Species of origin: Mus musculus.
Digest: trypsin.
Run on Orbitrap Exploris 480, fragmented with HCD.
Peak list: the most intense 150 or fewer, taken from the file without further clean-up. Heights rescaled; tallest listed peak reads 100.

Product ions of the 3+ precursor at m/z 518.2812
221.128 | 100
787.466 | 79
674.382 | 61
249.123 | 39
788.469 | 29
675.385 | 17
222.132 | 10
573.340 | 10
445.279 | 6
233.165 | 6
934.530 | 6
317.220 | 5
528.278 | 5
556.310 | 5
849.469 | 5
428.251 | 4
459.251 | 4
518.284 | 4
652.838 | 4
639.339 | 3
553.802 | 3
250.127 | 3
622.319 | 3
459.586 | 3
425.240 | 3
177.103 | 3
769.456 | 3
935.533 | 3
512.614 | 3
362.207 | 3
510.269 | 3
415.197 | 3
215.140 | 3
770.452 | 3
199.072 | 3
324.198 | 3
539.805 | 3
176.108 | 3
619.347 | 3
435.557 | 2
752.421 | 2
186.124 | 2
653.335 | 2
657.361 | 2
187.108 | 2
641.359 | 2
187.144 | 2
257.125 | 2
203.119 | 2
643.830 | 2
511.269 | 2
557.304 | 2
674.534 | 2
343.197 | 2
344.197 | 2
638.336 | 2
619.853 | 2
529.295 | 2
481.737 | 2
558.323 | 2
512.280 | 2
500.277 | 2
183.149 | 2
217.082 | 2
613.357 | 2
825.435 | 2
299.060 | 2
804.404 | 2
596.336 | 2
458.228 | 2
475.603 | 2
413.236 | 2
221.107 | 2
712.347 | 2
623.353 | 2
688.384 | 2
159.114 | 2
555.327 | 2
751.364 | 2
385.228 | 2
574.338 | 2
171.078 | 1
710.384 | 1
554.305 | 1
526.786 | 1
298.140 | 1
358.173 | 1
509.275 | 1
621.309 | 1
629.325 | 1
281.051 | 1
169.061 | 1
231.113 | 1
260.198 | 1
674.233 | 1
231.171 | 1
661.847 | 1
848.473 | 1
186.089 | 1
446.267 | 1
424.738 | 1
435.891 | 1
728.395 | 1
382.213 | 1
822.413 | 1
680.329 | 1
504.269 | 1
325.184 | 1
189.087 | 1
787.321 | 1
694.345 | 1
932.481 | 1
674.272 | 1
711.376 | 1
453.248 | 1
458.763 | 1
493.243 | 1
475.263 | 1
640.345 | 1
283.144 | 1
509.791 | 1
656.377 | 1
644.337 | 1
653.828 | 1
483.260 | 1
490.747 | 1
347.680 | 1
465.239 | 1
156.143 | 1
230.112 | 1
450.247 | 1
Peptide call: no peptide assigned